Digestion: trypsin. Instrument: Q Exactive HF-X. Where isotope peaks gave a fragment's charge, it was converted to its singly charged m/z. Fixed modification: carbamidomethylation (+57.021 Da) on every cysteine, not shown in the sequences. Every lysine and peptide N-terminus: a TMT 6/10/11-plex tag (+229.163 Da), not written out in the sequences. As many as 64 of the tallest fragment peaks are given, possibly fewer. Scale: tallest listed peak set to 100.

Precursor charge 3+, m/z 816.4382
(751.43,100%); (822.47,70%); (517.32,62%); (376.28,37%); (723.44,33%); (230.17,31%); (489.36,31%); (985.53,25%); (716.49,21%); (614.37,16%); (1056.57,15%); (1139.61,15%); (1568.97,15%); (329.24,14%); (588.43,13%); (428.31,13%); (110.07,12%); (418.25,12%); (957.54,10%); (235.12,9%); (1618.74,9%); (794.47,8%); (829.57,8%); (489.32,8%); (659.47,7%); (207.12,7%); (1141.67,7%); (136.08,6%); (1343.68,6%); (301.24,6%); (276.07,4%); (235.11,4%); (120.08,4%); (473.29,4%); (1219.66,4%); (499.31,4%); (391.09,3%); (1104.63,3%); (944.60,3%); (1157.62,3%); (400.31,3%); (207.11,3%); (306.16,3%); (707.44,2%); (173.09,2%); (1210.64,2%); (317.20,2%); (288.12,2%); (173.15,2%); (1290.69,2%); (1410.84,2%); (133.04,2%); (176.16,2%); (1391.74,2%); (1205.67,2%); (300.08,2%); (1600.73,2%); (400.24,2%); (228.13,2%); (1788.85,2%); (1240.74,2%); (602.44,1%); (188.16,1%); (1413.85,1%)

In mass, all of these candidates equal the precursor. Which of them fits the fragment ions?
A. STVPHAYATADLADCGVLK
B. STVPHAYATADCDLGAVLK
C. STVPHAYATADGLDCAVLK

Choice B, STVPHAYATADCDLGAVLK.

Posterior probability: 0.99
Identified fragments: 376.28 (y1 +K), 489.36 (y2 +L), 588.43 (y3 +V), 659.47 (y4 +A), 716.49 (y5 +G), 829.57 (y6 +L), 944.60 (y7 +D), 1104.63 (y8 +C), 1219.66 (y9 +D), 1290.69 (y10 +A), 1391.74 (y11 +T), 317.20 (b1 +S), 418.25 (b2 +T), 517.32 (b3 +V), 614.37 (b4 +P), 751.43 (b5 +H), 822.47 (b6 +A), 985.53 (b7 +Y), 1056.57 (b8 +A), 1157.62 (b9 +T), 1343.68 (b11 +AD), 1618.74 (b13 +CD), 1788.85 (b15 +LG), 400.24 (b2-H2O), 499.31 (b3-H2O), 1139.61 (b9-H2O), 1210.64 (b10-H2O), 1600.73 (b13-H2O), 489.32 (a3), 723.44 (a5), 794.47 (a6), 957.54 (a7), 173.09 (int. AT), 207.11 (int. AY-CO), 207.12 (int. PH-CO), 228.13 (int. GAV), 235.11 (int. AY), 235.12 (int. PH), 276.07 (int. DC), 288.12 (int. TAD), 306.16 (int. PHA), 391.09 (int. DCD), 110.07 (imm(H)), 133.04 (imm(C(cam))), 136.08 (imm(Y)), 230.17 (intact tag)